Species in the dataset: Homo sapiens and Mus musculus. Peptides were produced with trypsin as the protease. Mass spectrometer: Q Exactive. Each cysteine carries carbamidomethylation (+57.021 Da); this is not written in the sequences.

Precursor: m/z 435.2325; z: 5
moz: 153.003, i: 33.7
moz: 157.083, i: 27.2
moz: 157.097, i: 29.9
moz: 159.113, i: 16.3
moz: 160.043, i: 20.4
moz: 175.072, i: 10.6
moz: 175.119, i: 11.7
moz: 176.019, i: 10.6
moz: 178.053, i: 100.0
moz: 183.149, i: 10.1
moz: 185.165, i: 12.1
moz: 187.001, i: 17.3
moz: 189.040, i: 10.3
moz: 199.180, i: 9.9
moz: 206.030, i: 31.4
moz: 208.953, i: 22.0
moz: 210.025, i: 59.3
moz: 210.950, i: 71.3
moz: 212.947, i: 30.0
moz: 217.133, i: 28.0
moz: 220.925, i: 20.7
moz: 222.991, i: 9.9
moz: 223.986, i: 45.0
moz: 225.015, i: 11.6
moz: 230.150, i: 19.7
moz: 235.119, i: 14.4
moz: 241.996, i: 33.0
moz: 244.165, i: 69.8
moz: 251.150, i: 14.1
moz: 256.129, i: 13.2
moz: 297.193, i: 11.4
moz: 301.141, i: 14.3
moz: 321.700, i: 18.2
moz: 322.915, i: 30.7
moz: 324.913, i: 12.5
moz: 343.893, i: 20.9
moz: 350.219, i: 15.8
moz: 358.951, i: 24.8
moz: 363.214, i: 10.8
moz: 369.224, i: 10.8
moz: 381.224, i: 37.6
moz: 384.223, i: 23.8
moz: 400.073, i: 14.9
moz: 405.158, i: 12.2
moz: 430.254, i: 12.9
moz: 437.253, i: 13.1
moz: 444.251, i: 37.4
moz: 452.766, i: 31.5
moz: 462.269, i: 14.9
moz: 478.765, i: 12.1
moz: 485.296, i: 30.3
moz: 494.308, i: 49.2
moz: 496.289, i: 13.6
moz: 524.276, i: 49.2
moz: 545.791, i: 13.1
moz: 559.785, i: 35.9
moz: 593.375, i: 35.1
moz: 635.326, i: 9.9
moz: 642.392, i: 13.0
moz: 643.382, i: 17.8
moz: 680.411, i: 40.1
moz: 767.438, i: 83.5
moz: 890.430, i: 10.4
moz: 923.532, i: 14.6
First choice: TKDGKLPFCAMGVSSVIHPK
Confidence in the match: 0.99
Modified residues: only the fixed ones; Theoretical neutral mass: 2171.1231 Da; Error: +1.4 ppm; Protein: Oxygen-dependent coproporphyrinogen-III oxidase, mitochondrial (CPOX, P36551); Species: Homo sapiens; Observed mass: 2171.126 Da; Order taken from the database: T1-K2, D3-L6, P7-F8, C9-A10, G12-V13, P19-K20
Marked peaks:
244.165: y2
381.224: y3
494.308: y4
593.375: y5
297.193: y5^2+
680.411: y6
767.438: y7
384.223: y7^2+
923.532: y9
462.269: y9^2+
230.150: b2
643.382: b6
444.251: b8^2+
559.785: b10^2+
363.214: y3-H2O
350.219: VIH internal
405.158: PFC internal
437.253: SVIH internal